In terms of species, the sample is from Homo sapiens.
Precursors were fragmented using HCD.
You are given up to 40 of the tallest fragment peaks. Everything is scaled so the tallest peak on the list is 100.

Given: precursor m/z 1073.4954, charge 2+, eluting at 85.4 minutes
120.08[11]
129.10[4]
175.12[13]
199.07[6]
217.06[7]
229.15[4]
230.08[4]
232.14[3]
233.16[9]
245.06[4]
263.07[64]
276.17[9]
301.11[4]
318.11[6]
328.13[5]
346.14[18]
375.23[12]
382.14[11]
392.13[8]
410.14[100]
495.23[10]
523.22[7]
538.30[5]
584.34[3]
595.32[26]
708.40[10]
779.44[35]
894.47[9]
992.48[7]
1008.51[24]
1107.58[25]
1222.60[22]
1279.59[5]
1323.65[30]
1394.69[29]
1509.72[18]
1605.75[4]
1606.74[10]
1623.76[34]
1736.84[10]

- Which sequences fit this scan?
  * M[Oxidation]DFINDATDVNDALGYVTR (0.99)

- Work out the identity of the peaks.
  410.14	b(3)
263.07	b(2)
779.44	y(7)
1623.76	y(15)
1323.65	y(12)
1394.69	y(13)
595.32	y(5)
1107.58	y(10)
1008.51	y(9)
1222.60	y(11)
1509.72	y(14)
346.14	b(3)-CH4SO
175.12	y(1)
375.23	y(3)
120.08	immonium F
382.14	a(3)
708.40	y(6)
1606.74	y(15)-NH3
1736.84	y(16)
495.23	a(4)
276.17	y(2)
894.47	y(8)
392.13	b(3)-H2O
523.22	b(4)
199.07	b(2)-CH4SO
538.30	y(4)
301.11	internal-NDA
245.06	b(2)-H2O
230.08	internal-ND
1605.75	y(15)-H2O